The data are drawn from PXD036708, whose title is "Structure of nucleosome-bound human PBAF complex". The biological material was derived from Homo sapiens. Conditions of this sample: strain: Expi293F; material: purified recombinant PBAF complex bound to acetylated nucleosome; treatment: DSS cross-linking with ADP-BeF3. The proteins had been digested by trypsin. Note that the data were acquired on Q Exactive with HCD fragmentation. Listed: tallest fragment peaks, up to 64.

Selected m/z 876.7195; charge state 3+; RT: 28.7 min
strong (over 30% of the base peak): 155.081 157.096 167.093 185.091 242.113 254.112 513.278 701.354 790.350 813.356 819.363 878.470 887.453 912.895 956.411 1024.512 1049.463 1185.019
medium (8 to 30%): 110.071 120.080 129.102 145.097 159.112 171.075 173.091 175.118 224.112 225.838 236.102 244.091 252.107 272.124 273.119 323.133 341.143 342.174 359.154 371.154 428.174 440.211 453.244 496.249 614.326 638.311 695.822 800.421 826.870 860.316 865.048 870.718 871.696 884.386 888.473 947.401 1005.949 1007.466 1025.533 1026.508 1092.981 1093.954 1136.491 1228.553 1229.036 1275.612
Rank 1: ATSPSSSVSGDFDDGH(cam)HSVSTPGPSR
Confidence: 70%
Neutral mass: 2627.137 Da
Identified fragments:
H immonium: 110.071
F immonium: 120.080
a2: 145.097
b2-H2O: 155.081
int. SP-CO: 157.096
b2: 173.091
y1: 175.118
int. SP: 185.091
int. GH(cam)-CO: 224.112
b3-H2O: 242.113
int. GH(cam): 252.107
int. SPS-H2O: 254.112
int. SPS: 272.124
y3-NH3: 342.174
int. SPSS: 359.154
y5-NH3: 496.249
y5: 513.278
y6: 614.326
y12++: 638.311
y13++: 695.822
y7: 701.354
y23+++: 790.350
y8: 800.421
y24+++: 819.363
y15++: 826.870
p-H2O+++: 870.718
y16++: 884.386
y9: 887.453
y17++: 912.895
y18-H2O++: 947.401
y18++: 956.411
y19++: 1005.949
y10: 1024.512
y20++: 1049.463
y21++: 1092.981
y22++: 1136.491
y23++: 1185.019
y12: 1275.612